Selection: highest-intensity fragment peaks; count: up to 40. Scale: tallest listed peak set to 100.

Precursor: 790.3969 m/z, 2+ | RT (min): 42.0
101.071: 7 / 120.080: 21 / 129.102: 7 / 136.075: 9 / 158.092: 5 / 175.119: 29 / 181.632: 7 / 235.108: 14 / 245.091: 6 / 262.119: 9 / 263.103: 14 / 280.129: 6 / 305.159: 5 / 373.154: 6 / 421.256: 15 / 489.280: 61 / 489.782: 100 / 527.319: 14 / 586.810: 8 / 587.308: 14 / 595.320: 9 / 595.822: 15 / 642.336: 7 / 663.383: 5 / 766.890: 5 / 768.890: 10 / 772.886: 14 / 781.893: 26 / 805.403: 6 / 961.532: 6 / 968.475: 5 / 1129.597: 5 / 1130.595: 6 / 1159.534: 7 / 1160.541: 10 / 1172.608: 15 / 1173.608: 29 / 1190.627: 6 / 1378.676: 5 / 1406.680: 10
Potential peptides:
  [+27.9949]-SFQPDTGRIEVFR (confidence 70%)
  S[+27.9949]FQPDTGRIEVFR (confidence 15%)
The doubt is over which residue is modified.
Precursor neutral mass: 1578.779 Da
Ion assignments (first sequence):
101.071: 7 Q immonium / 120.080: 21 F immonium / 129.102: 7 ? / 136.075: 9 ? / 158.092: 5 y1-NH3 / 175.119: 29 y1 / 181.632: 7 ? / 235.108: 14 a2 / 245.091: 6 b2-H2O / 262.119: 9 ? / 263.103: 14 b2 / 280.129: 6 ? / 305.159: 5 y2-NH3 / 373.154: 6 b3-H2O / 421.256: 15 y3 / 489.280: 61 y8²⁺ / 489.782: 100 ? / 527.319: 14 ? / 586.810: 8 y10-NH3²⁺ / 587.308: 14 ? / 595.320: 9 y10²⁺ / 595.822: 15 ? / 642.336: 7 ? / 663.383: 5 y5 / 766.890: 5 ? / 768.890: 10 ? / 772.886: 14 ? / 781.893: 26 ? / 805.403: 6 ? / 961.532: 6 ? / 968.475: 5 ? / 1129.597: 5 ? / 1130.595: 6 ? / 1159.534: 7 b10 / 1160.541: 10 b10 M+1 / 1172.608: 15 y10-NH3 / 1173.608: 29 ? / 1190.627: 6 ? / 1378.676: 5 ? / 1406.680: 10 ?

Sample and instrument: The sample derives from Mus musculus. Experimental condition: material: keratinocytes; genotype: Cre-inducible TurboID-MAP3K1 transgenic. Proteolysis: trypsin. Spectra were recorded on Orbitrap Eclipse using HCD fragmentation.